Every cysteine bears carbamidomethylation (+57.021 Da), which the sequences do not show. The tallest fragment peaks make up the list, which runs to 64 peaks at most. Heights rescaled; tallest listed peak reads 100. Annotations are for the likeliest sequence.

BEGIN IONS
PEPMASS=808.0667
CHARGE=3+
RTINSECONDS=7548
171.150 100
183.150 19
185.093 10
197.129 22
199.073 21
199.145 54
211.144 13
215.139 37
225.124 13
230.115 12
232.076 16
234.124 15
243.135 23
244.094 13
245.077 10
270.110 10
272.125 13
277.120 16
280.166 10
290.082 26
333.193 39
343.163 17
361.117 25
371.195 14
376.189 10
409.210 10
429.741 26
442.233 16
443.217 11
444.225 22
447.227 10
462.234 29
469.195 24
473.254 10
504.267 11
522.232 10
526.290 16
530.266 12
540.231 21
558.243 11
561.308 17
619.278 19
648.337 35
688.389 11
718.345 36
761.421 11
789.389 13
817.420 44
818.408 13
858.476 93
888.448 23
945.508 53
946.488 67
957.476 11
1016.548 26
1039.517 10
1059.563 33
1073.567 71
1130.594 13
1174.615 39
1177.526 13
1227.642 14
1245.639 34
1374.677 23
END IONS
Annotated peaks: y2 at 333.193, y3 at 462.234, y4 at 561.308, y5 at 648.337, y6 at 761.421, y7 at 858.476, y7(2+) at 429.741, y8 at 945.508, y8(2+) at 473.254, y9 at 1016.548, y10 at 1073.567, y11 at 1174.615, y12 at 1245.639, b2 at 199.145, b4 at 371.195, b5 at 442.233, b7 at 718.345, b8 at 817.420, b9 at 888.448, b11 at 1177.526, y3-H2O at 444.225, y12-H2O at 1227.642, a2 at 171.150, PL-CO internal at 183.150, SP internal at 185.093, PL internal at 211.144, ATG internal at 230.115, AC internal at 232.076, GDA internal at 244.094, VGD internal at 272.125, FE internal at 277.120, CE internal at 290.082, VGDA internal at 343.163, ACE internal at 361.117, FEV internal at 376.189, AFEV internal at 447.227, PLSVE internal at 526.290
Putative peptide: VVGDAFEVACEATGASPLSVEWK, probability 99%
Modified residues: only the fixed ones | Molecular formula: C107H164N26O36S | Intensity explained: 68% | Bond coverage: 17 of 22 | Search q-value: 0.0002 | Protein's organism: Nematostella vectensis | Observed mass: 2421.178 Da | Residues whose order the peaks leave open: G3-D4, F6-E7, C10-E11, W22-K23
Likely co-fragmented peptide: ELEDALEEAIELDK (2+), giving b2 at 243.135, y4 at 504.267, b5 at 558.243, y6 at 688.389, y9 at 1059.563, y10 at 1130.594, y12 at 1374.677

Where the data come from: The sample derives from Nematostella vectensis. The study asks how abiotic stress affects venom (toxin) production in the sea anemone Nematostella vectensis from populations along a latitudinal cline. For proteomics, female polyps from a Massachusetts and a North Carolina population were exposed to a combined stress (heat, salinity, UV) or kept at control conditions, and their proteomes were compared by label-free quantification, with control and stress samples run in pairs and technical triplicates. Peptides were generated by digestion with trypsin. Instrument: Q Exactive (fragmentation by HCD).